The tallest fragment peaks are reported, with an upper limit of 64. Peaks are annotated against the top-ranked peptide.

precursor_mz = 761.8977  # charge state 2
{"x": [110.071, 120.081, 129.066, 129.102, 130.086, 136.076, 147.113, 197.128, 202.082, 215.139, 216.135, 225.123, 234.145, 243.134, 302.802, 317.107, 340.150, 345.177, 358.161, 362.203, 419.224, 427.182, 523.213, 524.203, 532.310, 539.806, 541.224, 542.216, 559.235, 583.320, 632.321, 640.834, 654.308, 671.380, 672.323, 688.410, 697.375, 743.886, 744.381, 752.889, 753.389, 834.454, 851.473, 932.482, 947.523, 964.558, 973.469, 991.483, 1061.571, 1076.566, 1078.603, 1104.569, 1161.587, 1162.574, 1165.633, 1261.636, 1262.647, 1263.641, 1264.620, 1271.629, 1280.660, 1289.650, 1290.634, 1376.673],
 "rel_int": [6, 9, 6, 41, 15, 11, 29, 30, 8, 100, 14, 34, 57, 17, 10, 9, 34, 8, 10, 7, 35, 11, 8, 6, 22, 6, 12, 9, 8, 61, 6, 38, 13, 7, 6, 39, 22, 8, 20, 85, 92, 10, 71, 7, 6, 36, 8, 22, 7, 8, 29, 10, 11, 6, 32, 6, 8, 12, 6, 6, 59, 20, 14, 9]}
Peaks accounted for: y(1)-18 = 129.102; y(1)-17 = 130.086; imm(Y) = 136.076; y(1) = 147.113; internal SN = 202.082; a(2) = 215.139; y(2)-18 = 216.135; b(2)-18 = 225.123; y(2) = 234.145; b(2) = 243.134; internal DSN = 317.107; b(3)-18 = 340.150; y(3)-17 = 345.177; b(3) = 358.161; y(3) = 362.203; y(4) = 419.224; b(4)-18 = 427.182; y(5) = 532.310; y(9)^2 = 539.806; b(5)-18 = 541.224; b(5) = 559.235; y(10)^2 = 583.320; y(11)-17^2 = 632.321; y(11)^2 = 640.834; b(6)-18 = 654.308; y(6)-17 = 671.380; b(6) = 672.323; y(6) = 688.410; y(12)^2 = 697.375; prec-18^2 = 752.889; prec-17^2 = 753.389; y(7)-17 = 834.454; y(7) = 851.473; y(8)-17 = 947.523; y(8) = 964.558; b(8)-18 = 973.469; b(8) = 991.483; y(9)-17 = 1061.571; y(9) = 1078.603; b(9) = 1104.569; b(10) = 1161.587; y(10) = 1165.633; y(11)-18 = 1262.647; y(11)-17 = 1263.641; b(11)-18 = 1271.629; y(11) = 1280.660; b(11) = 1289.650; b(12) = 1376.673
Call: ELDSNLYRIGQSK
Match probability: 99%
Other contenders: none close
PTMs: none
Monoisotopic mass: 1521.7787 Da
Bonds covered: 12 of 12
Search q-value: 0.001
Specificity: one end was not made by the enzyme
Stretches of unproven order: none

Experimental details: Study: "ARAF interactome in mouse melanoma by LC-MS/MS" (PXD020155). The sample comes from Mus musculus. The study asks which proteins bind ARAF in NRAS-mutated mouse melanoma cells. Endogenous ARAF was immunoprecipitated from ARAF-only cells (BRAF and CRAF double knockout, 5 replicates) and from control cells with shRNA knockdown of ARAF (4 replicates). The immune complexes were compared by label-free quantitative LC-MS/MS. NP40 lysis; anti-ARAF immunoprecipitation with protein-A magnetic beads; on-bead trypsin/LysC digestion; C18 StageTip desalting; nanoLC on a 50 cm C18 column; Q Exactive HF-X, data-dependent top-20 HCD, label-free. Experimental condition: strain: NRAS-mutated mouse melanoma cells; material: cultured melanoma cells; medium: HAM F-12 with 10% fetal bovine serum; extract: anti-ARAF immunoprecipitation, on-bead tryptic digest. The digesting enzyme was trypsin. For these measurements the instrument was Q Exactive HF-X and fragmentation was done by HCD.